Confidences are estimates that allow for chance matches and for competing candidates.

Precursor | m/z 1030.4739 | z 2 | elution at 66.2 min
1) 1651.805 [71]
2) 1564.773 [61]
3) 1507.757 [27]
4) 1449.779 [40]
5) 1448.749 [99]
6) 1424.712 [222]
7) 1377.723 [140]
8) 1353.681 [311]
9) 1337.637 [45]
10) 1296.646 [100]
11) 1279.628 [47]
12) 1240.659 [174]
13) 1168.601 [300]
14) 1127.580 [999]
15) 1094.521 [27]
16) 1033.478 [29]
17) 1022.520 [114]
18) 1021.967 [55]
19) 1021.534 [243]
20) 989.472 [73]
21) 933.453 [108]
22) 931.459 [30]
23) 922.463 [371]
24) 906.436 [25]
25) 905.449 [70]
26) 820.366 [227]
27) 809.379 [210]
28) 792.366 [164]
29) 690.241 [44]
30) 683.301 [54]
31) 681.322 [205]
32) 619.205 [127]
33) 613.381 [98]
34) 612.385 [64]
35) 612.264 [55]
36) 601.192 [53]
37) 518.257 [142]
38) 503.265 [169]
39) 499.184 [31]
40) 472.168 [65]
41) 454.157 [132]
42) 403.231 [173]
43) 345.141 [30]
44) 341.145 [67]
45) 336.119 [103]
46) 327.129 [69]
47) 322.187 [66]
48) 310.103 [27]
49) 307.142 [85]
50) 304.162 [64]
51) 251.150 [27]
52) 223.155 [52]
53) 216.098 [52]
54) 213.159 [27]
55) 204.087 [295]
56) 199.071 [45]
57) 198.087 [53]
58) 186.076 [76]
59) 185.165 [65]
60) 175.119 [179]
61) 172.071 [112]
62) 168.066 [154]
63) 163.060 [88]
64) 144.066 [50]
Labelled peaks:
175.119  y1
304.162  y2
403.231  y3
518.257  y4
681.322  y5
809.379  y6
922.463  y7
1021.534  y8
1168.601  y9
1296.646  y10
1353.681  y11
1424.712  y12
216.098  b2
345.141  b3
1279.628  y10-NH3
1507.757  y13-CH4SO
1564.773  y14-CH4SO
1651.805  y15-CH4SO
198.087  b2-H2O
199.071  b2-NH3
327.129  b3-H2O
472.168  b5-NH3
619.205  b6-NH3
690.241  b7-NH3
1021.967  p-NH3 2+
185.165  VL-CO internal
213.159  VL internal
Putative peptide: QSESGM(ox)AGQFVLQYDVER, confident
Intensity explained: 44%; Backbone bonds with an ion: 14 of 17; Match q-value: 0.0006; Protein match: Uncharacterized protein (DPMN_121443, A0A9D4GMG0); Protein positions: 226-243; Precursor neutral mass: 2058.933 Da; Termini: one end was not made by the enzyme; Order not fixed by the main ion series: Q1-S2, S4-M6

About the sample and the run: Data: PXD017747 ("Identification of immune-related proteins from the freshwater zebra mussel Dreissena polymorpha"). Sample from Dreissena polymorpha. Protease: trypsin. Source instrument: Q Exactive HF.